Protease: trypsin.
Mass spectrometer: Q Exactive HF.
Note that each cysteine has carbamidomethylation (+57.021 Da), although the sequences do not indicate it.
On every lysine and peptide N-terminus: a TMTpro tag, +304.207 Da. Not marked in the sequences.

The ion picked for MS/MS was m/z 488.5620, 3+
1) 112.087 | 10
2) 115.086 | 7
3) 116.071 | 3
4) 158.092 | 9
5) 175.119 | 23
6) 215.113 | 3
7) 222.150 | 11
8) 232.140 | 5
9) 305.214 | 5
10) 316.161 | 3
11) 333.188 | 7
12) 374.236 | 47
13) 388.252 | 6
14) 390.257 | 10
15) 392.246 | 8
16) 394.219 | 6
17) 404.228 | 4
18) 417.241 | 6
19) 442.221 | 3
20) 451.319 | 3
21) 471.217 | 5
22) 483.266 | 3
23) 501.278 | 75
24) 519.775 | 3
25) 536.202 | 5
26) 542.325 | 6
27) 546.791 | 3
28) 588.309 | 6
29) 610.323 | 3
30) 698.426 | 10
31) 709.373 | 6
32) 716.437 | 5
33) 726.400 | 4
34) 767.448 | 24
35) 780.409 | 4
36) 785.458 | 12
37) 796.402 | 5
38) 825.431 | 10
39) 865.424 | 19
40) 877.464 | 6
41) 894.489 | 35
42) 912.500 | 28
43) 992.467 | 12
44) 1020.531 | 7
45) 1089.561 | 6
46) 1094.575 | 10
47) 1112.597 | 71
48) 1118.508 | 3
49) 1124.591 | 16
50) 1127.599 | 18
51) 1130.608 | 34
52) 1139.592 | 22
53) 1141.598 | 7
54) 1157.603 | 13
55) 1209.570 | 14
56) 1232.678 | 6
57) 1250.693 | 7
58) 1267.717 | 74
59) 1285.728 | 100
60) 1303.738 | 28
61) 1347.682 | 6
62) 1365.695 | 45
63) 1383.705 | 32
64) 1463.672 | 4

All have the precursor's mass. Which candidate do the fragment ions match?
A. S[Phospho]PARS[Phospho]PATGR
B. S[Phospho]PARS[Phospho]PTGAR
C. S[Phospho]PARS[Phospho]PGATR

S[Phospho]PARS[Phospho]PATGR, choice A.

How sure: 99%
Peaks accounted for:
imm. R-NH3 112.087
y1-NH3 158.092
y1 175.119
y2-NH3 215.113
y2 232.140
tag ion 305.214
y3-NH3 316.161
y3 333.188
y4 404.228
y5-H2O 483.266
y5 501.278
b3-H3PO4 542.325
b4-H3PO4 698.426
y7-H3PO4 726.400
b4 796.402
b5-H3PO4 865.424
y9-H3PO4 894.489
y9 992.467
parent 1463.672